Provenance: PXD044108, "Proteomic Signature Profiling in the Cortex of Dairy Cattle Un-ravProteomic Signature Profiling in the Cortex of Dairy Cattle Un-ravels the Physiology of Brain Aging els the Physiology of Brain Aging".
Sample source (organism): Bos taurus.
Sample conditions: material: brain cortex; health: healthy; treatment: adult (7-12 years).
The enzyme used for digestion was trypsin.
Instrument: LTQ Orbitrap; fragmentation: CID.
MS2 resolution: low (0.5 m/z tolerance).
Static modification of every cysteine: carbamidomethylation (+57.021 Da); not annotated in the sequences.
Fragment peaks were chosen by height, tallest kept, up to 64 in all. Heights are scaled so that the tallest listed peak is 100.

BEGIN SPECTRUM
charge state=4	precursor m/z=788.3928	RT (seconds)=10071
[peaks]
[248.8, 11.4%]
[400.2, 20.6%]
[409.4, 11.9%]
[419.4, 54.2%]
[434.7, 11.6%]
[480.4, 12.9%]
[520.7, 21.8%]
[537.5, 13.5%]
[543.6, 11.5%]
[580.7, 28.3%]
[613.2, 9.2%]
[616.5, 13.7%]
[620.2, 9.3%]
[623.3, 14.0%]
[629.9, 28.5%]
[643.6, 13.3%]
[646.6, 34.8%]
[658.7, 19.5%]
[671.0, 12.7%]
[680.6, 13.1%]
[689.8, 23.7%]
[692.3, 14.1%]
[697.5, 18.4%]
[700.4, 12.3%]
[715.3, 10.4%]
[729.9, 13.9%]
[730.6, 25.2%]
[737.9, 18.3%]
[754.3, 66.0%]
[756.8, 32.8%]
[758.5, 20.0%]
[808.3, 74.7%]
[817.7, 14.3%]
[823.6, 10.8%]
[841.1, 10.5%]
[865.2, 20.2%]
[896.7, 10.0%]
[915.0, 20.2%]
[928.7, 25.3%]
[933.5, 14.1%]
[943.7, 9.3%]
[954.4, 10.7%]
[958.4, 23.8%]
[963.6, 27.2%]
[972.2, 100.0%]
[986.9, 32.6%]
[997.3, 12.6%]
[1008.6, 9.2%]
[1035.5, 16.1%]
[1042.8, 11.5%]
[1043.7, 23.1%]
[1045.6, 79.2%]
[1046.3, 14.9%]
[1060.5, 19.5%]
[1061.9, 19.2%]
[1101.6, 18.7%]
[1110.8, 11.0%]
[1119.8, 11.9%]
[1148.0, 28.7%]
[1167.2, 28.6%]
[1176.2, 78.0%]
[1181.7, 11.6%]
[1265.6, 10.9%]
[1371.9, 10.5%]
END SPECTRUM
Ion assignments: 409.4: y6++, 954.4: y7, 808.3: y13++, 928.7: y15++, 972.2: y16++, 1045.6: y17++, 697.5: y17+++, 1148.0: y19++, 1176.2: y20++, 700.4: b6, 1060.5: b10, 1035.5: y8-H2O, 817.7: y21+++ or y6, 1167.2: b21++ or y20-H2O++
Top candidate: QENQEAVGGFFSQIGELYVVHHLWAYK as its M+1 isotope, possible or QENQEAVGGFFSQ(+0.98)IGELYVVHHLWAYK, unlikely
Precursor neutral mass: 3149.542 Da (M+1 peak)